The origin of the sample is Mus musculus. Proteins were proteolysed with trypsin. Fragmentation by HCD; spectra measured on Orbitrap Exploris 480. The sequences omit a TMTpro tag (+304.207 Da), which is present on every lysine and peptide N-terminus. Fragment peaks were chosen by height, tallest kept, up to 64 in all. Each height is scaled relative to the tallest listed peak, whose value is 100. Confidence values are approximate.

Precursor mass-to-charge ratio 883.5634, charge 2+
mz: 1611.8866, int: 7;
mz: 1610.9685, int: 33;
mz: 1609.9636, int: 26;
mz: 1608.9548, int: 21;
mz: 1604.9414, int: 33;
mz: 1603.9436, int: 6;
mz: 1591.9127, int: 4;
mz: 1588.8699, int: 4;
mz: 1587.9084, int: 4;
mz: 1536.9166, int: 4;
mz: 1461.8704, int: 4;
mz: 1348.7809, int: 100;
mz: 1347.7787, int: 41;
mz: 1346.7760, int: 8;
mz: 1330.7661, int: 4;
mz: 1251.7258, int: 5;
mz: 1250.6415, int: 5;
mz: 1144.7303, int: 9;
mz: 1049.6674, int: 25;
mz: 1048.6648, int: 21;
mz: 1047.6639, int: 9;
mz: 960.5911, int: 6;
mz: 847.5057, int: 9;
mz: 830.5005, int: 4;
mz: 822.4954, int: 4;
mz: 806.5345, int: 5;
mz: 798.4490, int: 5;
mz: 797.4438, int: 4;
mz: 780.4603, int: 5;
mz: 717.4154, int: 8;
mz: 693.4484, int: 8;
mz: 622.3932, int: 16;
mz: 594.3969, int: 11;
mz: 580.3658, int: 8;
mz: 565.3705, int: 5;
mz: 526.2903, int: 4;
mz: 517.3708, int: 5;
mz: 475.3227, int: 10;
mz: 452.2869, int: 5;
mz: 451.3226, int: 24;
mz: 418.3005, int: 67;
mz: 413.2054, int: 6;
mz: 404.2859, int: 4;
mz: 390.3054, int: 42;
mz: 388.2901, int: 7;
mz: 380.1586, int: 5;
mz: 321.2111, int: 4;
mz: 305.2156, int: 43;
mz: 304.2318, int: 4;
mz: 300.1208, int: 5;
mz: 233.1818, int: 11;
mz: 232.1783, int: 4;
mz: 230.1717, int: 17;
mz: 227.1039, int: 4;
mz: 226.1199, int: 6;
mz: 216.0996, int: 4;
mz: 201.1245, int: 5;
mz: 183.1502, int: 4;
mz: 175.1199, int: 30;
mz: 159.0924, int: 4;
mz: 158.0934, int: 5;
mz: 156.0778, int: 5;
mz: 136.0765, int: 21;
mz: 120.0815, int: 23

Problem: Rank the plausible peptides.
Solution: LGFPQILLEK [0.99]

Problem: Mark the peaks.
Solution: 120.0815 is immonium F, 305.2156 is tag ion, 390.3054 is a1, 418.3005 is b1, 451.3226 is y1, 452.2869 is PQIL internal, 475.3227 is b2, 565.3705 is PQILL internal, 580.3658 is y2, 594.3969 is a3, 622.3932 is b3, 693.4484 is y3, 806.5345 is y4, 847.5057 is b5, 960.5911 is b6, 1144.7303 is y7

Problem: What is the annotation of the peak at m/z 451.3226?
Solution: m/z 451.3226 is due to y1, that is, the last residue (K), charge 1+.

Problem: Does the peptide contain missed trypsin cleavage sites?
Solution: Zero.

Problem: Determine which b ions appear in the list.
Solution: b1, b2, b3, b5 and b6.

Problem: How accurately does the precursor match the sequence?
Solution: That is an error of +7.0 ppm, since the calculated m/z is 883.5572.